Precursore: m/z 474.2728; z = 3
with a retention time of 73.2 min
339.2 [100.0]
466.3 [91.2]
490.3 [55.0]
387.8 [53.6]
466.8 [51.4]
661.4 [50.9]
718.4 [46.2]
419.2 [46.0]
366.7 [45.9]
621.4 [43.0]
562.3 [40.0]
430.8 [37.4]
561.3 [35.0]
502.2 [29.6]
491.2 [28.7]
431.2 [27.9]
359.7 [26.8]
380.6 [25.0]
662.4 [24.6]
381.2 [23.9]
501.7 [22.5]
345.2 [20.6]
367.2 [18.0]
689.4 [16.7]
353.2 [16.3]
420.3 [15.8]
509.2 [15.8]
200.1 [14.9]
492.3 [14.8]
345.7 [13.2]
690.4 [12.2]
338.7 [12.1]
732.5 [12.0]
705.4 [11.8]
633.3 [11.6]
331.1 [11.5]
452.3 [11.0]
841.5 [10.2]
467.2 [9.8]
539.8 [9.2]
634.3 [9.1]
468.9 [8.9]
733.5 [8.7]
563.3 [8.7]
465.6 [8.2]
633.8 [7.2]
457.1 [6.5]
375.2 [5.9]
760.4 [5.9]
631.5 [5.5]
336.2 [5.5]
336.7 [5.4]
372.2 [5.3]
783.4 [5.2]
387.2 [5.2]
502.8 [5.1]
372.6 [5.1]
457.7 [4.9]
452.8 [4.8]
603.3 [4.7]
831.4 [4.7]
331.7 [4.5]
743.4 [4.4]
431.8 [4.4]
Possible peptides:
1. [TMTpro]-WAVAQAAPFR: 99%
Chemical formula: C61[13C]7H102N16[15N]2O15; Error: +1.3 ppm; Intensity explained: 36%; Backbone bonds with an ion: 6 of 9; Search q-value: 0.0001; Species: Streptomyces formicae; Order not shown by the fragments: W1-A2, P8-R10
Fragment annotation:
* 345.2 = y_6++
* 380.6 = y_7++
* 419.2 = y_3
* 420.3 = y_3 isotope
* 431.2 = b_5++
* 466.8 = b_6++
* 490.3 = y_4
* 501.7 = b_7++
* 561.3 = y_5
* 562.3 = b_2
* 563.3 = b_2 isotope
* 633.3 = a_3
* 661.4 = b_3
* 662.4 = b_3 isotope
* 689.4 = y_6
* 732.5 = b_4
* 743.4 = y_7-NH3
* 760.4 = y_7

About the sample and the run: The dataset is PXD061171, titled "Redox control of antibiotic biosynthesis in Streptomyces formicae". The sample was obtained from Streptomyces formicae. Sample details: material: whole-cell biomass; medium: SFM agar; time: 5 days growth. The digest was prepared with trypsin. Data were collected with CID fragmentation on Orbitrap Eclipse. The fragment scans are low resolution (about ±0.5 m/z).